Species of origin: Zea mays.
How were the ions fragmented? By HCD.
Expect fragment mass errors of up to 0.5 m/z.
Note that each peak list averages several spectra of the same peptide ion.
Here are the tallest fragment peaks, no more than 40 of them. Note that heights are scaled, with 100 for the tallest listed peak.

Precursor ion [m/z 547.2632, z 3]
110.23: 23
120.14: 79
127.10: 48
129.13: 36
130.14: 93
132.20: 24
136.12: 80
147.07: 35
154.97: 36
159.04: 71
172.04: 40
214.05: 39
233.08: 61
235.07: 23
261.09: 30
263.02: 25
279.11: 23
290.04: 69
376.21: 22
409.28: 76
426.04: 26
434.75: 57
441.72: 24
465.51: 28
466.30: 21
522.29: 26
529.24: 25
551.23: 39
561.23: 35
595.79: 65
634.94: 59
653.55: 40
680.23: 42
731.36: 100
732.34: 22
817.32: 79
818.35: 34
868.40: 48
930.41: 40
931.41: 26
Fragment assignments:
* 120.14 = imm(F)
* 129.13 = y(1)-18
* 136.12 = imm(Y)
* 147.07 = y(1)
* 154.97 = b(2)-17
* 172.04 = b(2)
* 409.28 = y(7)^2
* 465.51 = y(8)^2
* 522.29 = y(9)^2
* 551.23 = y(5)
* 595.79 = y(10)^2
* 653.55 = y(11)^2
* 680.23 = y(6)
* 817.32 = y(7)
* 818.35 = y(7) iso1
* 930.41 = y(8)
* 931.41 = y(8) iso1
Putative peptide: GNYDFLIHESGPYK - 99%
Chemical formula: C76H106N18O23
Calculated monoisotopic mass: 1638.7678 Da
Backbone bonds with an ion: 9 of 13